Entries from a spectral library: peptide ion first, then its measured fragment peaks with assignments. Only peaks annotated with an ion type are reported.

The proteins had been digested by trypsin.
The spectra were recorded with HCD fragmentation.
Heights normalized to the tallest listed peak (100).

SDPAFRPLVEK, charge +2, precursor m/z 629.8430
120.08 9 F immonium
129.10 30 y1-H2O
130.09 24 y1-NH3
141.10 11 internal PA-CO
147.11 40 y1
169.10 11 internal PA
175.07 16 a2
201.12 5 internal VE-CO
203.07 13 b2
229.12 8 internal VE
258.15 25 y2-H2O
272.13 16 a3
276.16 17 y2
300.12 4 b3
375.22 6 y3
472.27 9 internal PAFR
519.81 4 y9-H2O²⁺
520.31 6 y9-NH3²⁺
528.82 100 y9²⁺
585.37 8 y5
674.33 3 b6
682.41 13 internal PAFRPL
741.46 5 y6
871.51 3 y7-NH3
884.46 5 b8
888.53 17 y7
955.54 6 a9
959.57 18 y8
983.54 9 b9
1056.62 27 y9
Confidence: 99%

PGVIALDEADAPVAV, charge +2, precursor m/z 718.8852
118.09 48 y1
189.12 79 y2
254.15 43 b3
367.24 37 b4
385.25 29 y4
438.27 40 b5
551.36 65 b6
666.38 21 b7
795.43 24 b8
963.48 19 b10-H2O
981.49 100 b10
1052.53 94 b11
Confidence: 99%

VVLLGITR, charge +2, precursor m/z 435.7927
158.09 13 y1-NH3
171.15 87 a2
175.12 71 y1
199.15 57 b2
259.14 18 y2-NH3
271.18 9 y5-H2O²⁺
284.20 9 internal LLG
312.23 8 b3
446.27 58 y4
559.36 56 y5
655.42 14 y6-NH3
672.44 100 y6
771.51 13 y7
Confidence: 99%

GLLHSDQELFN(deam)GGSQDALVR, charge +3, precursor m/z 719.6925
110.07 16 H immonium
120.08 100 F immonium
143.12 8 a2
145.06 5 internal GS
171.11 3 b2
173.06 4 internal N(deam)G
175.12 22 y1
230.08 3 internal N(deam)GG
263.10 3 internal FN(deam)
274.19 7 y2
387.27 6 y3
393.26 3 a4
421.26 9 b4
432.20 4 b8-NH3²⁺
440.71 5 b8²⁺
458.31 24 y4
508.29 4 b5
573.34 17 y5
582.79 6 y11²⁺
605.31 3 b6-H2O
623.32 8 b6
684.37 4 y6-NH3
701.40 13 y6
734.35 3 b7-NH3
751.38 17 b7
788.43 10 y7
845.45 19 y8
852.42 6 a8
862.41 5 b8-H2O
863.40 7 b8-NH3
880.42 59 b8
885.45 2 y9-NH3
902.47 28 y9
965.51 6 a9
975.49 4 b9-H2O
976.48 4 b9-NH3
993.50 29 b9
999.49 8 y10-H2O
1000.48 10 y10-NH3
1017.50 63 y10
1140.58 4 b10
1146.55 7 y11-H2O
1164.57 28 y11
Confidence: 99%

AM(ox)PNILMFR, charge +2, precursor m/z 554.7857
120.08 85 F immonium
155.08 15 b2-CH4SO
158.09 7 y1-NH3
175.12 44 y1
219.08 17 b2
322.19 6 y2
325.19 14 internal PNI
445.75 6 y7²⁺
453.23 12 y3
566.32 16 y4
679.40 13 y5
793.44 16 y6
873.47 10 y7-NH3
890.50 100 y7
Confidence: 99%